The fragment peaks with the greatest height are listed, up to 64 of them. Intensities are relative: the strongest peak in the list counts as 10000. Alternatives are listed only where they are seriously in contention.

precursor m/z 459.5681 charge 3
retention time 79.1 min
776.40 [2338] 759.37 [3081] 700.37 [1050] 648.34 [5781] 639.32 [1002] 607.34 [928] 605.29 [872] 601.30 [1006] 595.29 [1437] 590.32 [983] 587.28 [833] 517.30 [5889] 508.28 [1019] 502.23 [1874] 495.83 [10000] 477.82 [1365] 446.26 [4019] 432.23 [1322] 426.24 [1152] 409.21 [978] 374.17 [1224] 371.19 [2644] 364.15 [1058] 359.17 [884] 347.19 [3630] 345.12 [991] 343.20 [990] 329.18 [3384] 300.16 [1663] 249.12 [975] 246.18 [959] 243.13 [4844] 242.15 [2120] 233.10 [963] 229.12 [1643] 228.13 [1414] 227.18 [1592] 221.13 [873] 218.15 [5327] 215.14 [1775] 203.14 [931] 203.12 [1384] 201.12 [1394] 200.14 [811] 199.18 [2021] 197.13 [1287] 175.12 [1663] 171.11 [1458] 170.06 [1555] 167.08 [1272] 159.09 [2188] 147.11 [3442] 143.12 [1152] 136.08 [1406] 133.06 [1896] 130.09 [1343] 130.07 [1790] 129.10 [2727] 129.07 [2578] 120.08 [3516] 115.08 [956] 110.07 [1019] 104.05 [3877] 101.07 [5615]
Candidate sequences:
* GALEMVQMAVEAK (confidence 0.99)
Mods: none
Molecular formula: C58H101N15O19S2
Cleavages seen: 11 of 12
Source protein: Trafficking protein particle complex subunit 3 (TRAPPC3, O43617)
Observed mass: 1375.682 Da
Order not fixed by the main ion series: G1-A2
Assignments: 147.11 = y1 +K, 218.15 = y2 +A, 347.19 = y3 +E, 446.26 = y4 +V, 517.30 = y5 +A, 648.34 = y6 +M, 776.40 = y7 +Q, 129.07 = b2 +GA, 242.15 = b3 +L, 371.19 = b4 +E, 502.23 = b5 +M, 601.30 = b6 +V, 129.10 = y1-H2O, 130.09 = y1-NH3, 200.14 = y2-H2O, 201.12 = y2-NH3, 329.18 = y3-H2O, 759.37 = y7-NH3, 101.07 = a2, 343.20 = a4, 143.12 = internal-AV-CO, 171.11 = internal-AV, 215.14 = internal-LE-CO, 228.13 = internal-VQ, 229.12 = internal-VE, 243.13 = internal-LE, 300.16 = internal-AVE, 359.17 = internal-MVQ, 374.17 = internal-LEM, 104.05 = imm. M

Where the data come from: The sample material stems from Homo sapiens. Conditions of this sample: material: kidney tissue; method: LC-MS/MS, Q Exactive HF. Protease for the digest: trypsin. Frag. method: HCD.